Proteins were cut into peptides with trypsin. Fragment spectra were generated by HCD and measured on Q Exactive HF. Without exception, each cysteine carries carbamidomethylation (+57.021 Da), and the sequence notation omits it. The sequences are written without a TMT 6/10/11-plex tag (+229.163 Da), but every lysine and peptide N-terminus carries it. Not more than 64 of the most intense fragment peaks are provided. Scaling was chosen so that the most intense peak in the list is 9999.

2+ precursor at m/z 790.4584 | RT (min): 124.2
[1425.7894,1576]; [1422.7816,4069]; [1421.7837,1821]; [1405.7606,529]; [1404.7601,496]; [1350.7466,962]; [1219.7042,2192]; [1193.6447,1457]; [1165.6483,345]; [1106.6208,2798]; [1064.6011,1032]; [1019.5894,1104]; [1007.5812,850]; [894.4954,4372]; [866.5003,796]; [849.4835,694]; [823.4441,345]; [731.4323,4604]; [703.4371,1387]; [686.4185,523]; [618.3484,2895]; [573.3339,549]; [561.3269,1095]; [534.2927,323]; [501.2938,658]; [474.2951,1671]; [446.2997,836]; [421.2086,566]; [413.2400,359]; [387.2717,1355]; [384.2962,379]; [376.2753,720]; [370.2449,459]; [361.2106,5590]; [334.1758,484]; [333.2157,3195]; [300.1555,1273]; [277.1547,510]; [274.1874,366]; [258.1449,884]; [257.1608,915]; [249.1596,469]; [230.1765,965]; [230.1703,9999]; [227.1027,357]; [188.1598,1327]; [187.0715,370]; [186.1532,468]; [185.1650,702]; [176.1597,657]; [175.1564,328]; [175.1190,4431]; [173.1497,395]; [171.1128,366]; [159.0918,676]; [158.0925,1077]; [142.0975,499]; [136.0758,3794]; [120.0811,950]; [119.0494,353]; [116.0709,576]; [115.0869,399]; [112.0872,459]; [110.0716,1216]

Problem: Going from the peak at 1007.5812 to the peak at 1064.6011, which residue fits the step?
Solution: With a residue mass of 57.0215, glycine (G) matches the gap of 57.0199.

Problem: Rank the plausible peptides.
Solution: MISGLYLGELVR, probability 0.99

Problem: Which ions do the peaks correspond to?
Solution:
175.1190,y1
274.1874,y2
387.2717,y3
573.3339,y5
686.4185,y6
849.4835,y7
1019.5894,y9
1106.6208,y10
1219.7042,y11
361.2106,b1
474.2951,b2
561.3269,b3
618.3484,b4
731.4323,b5
894.4954,b6
1007.5812,b7
1064.6011,b8
1193.6447,b9
158.0925,y1-NH3
257.1608,y2-NH3
370.2449,y3-NH3
501.2938,y9-H2O(2+)
333.2157,a1
446.2997,a2
703.4371,a5
866.5003,a6
1165.6483,a9
171.1128,internal GL
187.0715,internal GE
249.1596,internal LY-CO
258.1449,internal ISG
277.1547,internal LY
300.1555,internal LGE
334.1758,internal GLY
413.2400,internal LGEL
421.2086,internal SGLY
112.0872,imm. R-NH3
136.0758,imm. Y
230.1703,intact tag